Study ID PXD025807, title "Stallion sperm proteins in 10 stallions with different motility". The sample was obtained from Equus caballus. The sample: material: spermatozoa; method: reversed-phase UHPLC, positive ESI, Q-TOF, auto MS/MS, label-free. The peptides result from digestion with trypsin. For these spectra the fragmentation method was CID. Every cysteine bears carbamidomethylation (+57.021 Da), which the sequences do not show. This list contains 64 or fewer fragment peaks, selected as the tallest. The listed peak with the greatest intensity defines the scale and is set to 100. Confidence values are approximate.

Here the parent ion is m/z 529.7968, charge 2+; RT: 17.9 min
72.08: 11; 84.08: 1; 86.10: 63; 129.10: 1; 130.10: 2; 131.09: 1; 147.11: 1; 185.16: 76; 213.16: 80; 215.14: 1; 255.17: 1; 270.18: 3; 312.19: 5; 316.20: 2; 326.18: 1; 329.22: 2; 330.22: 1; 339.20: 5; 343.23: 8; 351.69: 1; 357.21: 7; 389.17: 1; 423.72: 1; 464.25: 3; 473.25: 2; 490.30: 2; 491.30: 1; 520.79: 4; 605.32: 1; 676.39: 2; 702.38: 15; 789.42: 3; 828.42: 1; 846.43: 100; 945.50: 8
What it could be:
1. IVGSPDFPVK (99%)
Elemental formula: C50H79N11O14; Calculated mass: 1057.5808 Da; Intensity explained: 96%; Source protein: Zona pellucida binding protein (ZPBP, A0A3Q2GWC0); Position in protein: 195-204; Neutral mass: 1057.579 Da; Residues the ladder does not order: P8-V9
What each peak is: 846.43: y8, 213.16: b2, 185.16: a2, 86.10: Imm-L/I, 702.38: y6, 72.08: Imm-V, 945.50: y9, 343.23: y3, 357.21: b4, 339.20: b4-H2O, 520.79: prec-H2O^2+, 270.18: b3, 464.25: y9-H2O^2+, 789.42: y7, 329.22: a4, 490.30: y4, 473.25: y9^2+, 351.69: y6^2+, 828.42: y8-H2O, 84.08: Imm-K-NH3, 605.32: y5, 147.11: y1, 423.72: y8^2+, 129.10: y1-H2O